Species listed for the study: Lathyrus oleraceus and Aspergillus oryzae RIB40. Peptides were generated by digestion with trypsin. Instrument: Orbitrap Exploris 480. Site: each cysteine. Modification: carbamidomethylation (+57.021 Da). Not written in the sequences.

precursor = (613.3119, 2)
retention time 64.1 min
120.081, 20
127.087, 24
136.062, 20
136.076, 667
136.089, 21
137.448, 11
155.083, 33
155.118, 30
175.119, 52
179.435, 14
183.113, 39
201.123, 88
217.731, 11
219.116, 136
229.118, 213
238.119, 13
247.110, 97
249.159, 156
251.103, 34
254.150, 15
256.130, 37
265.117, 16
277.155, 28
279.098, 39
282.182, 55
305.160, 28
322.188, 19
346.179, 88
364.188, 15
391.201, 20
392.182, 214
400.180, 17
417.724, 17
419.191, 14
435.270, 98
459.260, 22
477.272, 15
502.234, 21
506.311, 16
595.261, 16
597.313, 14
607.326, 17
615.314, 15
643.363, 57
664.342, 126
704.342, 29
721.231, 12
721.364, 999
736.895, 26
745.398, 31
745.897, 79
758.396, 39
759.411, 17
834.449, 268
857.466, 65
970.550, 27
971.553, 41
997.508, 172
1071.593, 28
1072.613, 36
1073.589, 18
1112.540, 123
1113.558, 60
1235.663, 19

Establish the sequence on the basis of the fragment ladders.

Converting the precursor at m/z 613.3119 (2+) to neutral mass gives 1224.609 Da.

Start at 19.018 (water plus a proton) and follow the y series from the C-terminus:
y1 175.119: +156.101 = R
y2 322.188: +147.069 = F
y3 435.270: +113.082 = L/I
y5 607.326: +172.056 = perhaps D + G (order unknown)
y6 664.342: +57.016 = G
y7 721.364: +57.022 = G
y8 834.449: +113.085 = L/I
y9 997.508: +163.059 = Y
y10 1112.540: +115.032 = D
Beyond the last y ion, up to the whole peptide (MH+): 113.08 = L/I

Starting from a proton (1.007), the b series reads from the N-terminus:
b2 229.118: +228.111 = perhaps D + L/I, or E + V, or M + P (order unknown)
b3 392.182: +163.064 = Y

Partial sequence: LDYLGG<172.056>LFR. I and L are not distinguished.

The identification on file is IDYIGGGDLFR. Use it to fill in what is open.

172.056 Da is GD, whose residues add up to 172.048.
The peptide's calculated mass is 1224.614 Da.

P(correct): 99%
Matched peaks: 120.08 immonium F | 136.08 immonium Y | 175.12 y1+ | 201.12 a2+ | 229.12 b2+ | 249.16 internal YI-CO | 251.10 internal DY-CO | 277.16 internal YI | 279.10 internal DY | 305.16 y2-NH3+ | 322.19 y2+ | 364.19 a3+ | 391.20 internal YIGG | 392.18 b3+ | 417.72 y8++ | 435.27 y3+ | 607.33 y5+ | 664.34 y6+ | 704.34 y7-NH3+ | 721.36 y7+ | 834.45 y8+ | 997.51 y9+ | 1112.54 y10+
Looks chimeric with: M[+15.9949]VVPGTYTIVDHAIFR (3+), giving 247.11 b2+ | 346.18 b3+ | 506.31 y4+ | 758.40 y6+ | 857.47 y7+ | 970.55 y8+ | 1071.59 y9+